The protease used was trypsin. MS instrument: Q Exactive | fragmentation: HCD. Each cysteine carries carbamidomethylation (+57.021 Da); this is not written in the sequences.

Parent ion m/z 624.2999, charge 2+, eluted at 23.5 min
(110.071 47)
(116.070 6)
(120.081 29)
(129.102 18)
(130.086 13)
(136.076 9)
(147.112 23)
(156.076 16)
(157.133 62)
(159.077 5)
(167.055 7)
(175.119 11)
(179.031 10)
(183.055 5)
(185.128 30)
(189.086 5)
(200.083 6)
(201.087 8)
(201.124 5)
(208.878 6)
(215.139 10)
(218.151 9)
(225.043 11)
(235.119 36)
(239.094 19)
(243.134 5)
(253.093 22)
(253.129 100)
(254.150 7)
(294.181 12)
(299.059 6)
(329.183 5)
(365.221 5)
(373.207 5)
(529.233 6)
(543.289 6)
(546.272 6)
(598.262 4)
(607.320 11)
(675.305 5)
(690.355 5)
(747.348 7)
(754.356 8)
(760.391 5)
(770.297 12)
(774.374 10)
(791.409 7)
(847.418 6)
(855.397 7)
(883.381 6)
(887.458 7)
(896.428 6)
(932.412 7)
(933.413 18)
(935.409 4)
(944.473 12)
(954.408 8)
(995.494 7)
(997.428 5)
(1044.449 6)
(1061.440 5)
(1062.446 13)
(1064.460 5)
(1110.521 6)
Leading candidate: HDVDSSELAFK - 0.99
Mods: none | Molecular formula: C54H82N14O20 | Calculated mass: 1246.5830 Da | Error: +1.8 ppm | Intensity explained: 27% | Bond coverage: 7 of 10 | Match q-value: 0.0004 | Measured neutral mass: 1246.585 Da | Residues the ladder does not order: D4-E7
Peak labels: immonium H = 110.07, immonium F = 120.08, y1-H2O = 129.10, y1-NH3 = 130.09, y1 = 147.11, b2 = 253.09, y2 = 294.18, y3 = 365.22, b7 = 770.30, b8 = 883.38, y8 = 896.43, b9 = 954.41, y9 = 995.49, y10 = 1110.52